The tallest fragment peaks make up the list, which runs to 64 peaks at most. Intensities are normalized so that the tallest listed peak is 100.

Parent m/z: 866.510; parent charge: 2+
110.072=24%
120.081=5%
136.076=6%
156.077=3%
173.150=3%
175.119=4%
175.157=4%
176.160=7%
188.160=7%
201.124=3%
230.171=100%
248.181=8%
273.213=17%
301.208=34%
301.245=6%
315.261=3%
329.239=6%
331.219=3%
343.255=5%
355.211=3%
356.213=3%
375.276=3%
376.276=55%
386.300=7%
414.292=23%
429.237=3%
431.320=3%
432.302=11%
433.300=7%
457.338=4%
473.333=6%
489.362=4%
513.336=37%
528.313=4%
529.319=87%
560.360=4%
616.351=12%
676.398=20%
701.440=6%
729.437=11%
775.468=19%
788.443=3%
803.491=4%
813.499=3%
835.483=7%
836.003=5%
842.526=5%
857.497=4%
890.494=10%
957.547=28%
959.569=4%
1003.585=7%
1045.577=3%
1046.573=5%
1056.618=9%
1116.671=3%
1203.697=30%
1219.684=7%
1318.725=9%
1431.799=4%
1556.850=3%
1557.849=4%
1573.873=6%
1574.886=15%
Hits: {"[TMT6plex]-ALN[Deamidated]SIIDVYHK[TMT6plex]": "near certain, 99%"}
Molecular formula: C74[13C]8H132N16[15N]2O22; Bond coverage: 10 of 10; Taxon: Homo sapiens; Precursor neutral mass: 1731.005 Da
Identified fragments:
intact tag	230.17
b3+	529.32
y1+	376.28
y2+	513.34
b1+	301.21
y8+	1203.70
b7+	957.55
immonium H	110.07
b2+	414.29
y3+	676.40
y4+	775.47
a1+	273.21
b4+	616.35
b5+	729.44
y5+	890.49
b8+	1056.62
y9+	1318.73
a2+	386.30
b9+	1219.68
y6+	1003.59
immonium Y	136.08
a5+	701.44
b6+	842.53
parent-H2O++	857.50
y10+	1431.80
int(SI)	201.12
int(LN[Deamidated]SI)	429.24
y7+	1116.67

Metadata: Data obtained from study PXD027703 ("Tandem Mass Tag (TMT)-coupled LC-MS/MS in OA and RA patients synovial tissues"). Sample species: Homo sapiens. Conditions of this sample: run type: fraction series; material: synovial tissue; mixed groups: rheumatoid arthritis pools and osteoarthritis pools; extract: high pH reversed-phase peptide fraction. Digestion enzyme: trypsin. These are HCD spectra acquired on Q Exactive.